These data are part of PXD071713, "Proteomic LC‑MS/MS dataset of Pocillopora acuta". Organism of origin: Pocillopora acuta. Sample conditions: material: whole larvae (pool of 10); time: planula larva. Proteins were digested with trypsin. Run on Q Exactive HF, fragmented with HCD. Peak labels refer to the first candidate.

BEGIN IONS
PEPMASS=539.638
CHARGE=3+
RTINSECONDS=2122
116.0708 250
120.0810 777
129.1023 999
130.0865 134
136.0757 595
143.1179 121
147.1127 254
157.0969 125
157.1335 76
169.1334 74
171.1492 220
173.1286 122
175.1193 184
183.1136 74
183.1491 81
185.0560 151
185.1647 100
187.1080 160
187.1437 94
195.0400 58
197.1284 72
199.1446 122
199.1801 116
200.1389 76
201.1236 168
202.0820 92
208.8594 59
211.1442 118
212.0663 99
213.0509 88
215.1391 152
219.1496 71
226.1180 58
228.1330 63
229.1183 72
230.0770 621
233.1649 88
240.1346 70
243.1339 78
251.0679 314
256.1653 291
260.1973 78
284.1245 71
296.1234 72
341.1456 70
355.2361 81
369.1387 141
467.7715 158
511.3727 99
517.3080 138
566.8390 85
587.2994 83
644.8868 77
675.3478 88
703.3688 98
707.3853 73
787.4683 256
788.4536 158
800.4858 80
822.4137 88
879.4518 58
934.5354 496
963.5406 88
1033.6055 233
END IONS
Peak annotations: y1 (147.1127); y2 (260.1973); y3^2 (187.1437); y7 (787.4683); y8 (934.5354); y8^2 (467.7715); y9 (1033.6055); y9^2 (517.3080); y10^2 (566.8390); y12^2 (644.8868); b2 (230.0770); y1-H2O (129.1023); y1-NH3 (130.0865); b2-H2O (212.0663); b2-NH3 (213.0509); b4-NH3 (369.1387); a2 (202.0820); int(VGV) (256.1653); int(VGVV) (355.2361); Imm-F (120.0810)
Matches:
- DNVGVVVFGNDKLIK (prob. 0.99)
Molecular formula: C73H121N19O22 | Theoretical neutral mass: 1615.8934 Da | Share of listed intensity explained: 50% | Protein: ATP synthase subunit alpha (PMEA_00011103, A0AAU9VMV7) | Specificity: one end was not made by the enzyme | Residues whose order the peaks leave open: D1-N2, G4-V5, G9-K12